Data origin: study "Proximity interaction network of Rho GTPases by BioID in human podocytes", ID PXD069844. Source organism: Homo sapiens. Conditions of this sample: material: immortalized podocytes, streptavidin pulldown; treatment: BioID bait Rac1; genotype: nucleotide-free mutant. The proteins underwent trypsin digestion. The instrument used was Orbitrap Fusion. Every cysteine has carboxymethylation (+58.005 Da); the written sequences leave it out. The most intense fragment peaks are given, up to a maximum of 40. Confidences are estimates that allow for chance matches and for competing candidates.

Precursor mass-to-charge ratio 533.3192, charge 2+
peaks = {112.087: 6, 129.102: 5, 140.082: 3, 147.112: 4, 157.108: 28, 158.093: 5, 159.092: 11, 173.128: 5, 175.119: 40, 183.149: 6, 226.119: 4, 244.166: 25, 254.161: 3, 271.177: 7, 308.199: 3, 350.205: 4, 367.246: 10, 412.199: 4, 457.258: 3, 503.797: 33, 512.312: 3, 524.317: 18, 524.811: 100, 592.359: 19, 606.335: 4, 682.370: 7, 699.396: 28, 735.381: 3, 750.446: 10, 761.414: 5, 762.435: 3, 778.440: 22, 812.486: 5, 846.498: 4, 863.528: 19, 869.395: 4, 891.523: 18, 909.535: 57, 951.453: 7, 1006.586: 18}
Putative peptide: RPIPQWIR (secure, 99%)
PTMs: none | Monoisotopic mass: 1064.6243 Da | Mass error: -0.5 ppm | Bond coverage: 6 of 7 | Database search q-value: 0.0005 | Precursor neutral mass: 1064.624 Da | Termini: one end was not made by the enzyme | Residues whose order the peaks leave open: P4-Q5
Fragment ions: 524.811 (parent-NH3++), 909.535 (y7+), 175.119 (y1+), 157.108 (y1-H2O+), 699.396 (y5+), 778.440 (b6+), 592.359 (b5+), 863.528 (a7+), 524.317 (parent-H2O++), 891.523 (b7+), 159.092 (imm. W), 367.246 (b3+), 750.446 (a6+), 682.370 (y5-NH3+), 271.177 (y2-NH3+), 112.087 (imm. R-NH3), 158.093 (y1-NH3+), 761.414 (b6-NH3+), 812.486 (y6+), 350.205 (y5++), 226.119 (internal-PQ), 412.199 (internal-PQW), 457.258 (y3-NH3+), 308.199 (internal-PIP), 254.161 (b2+)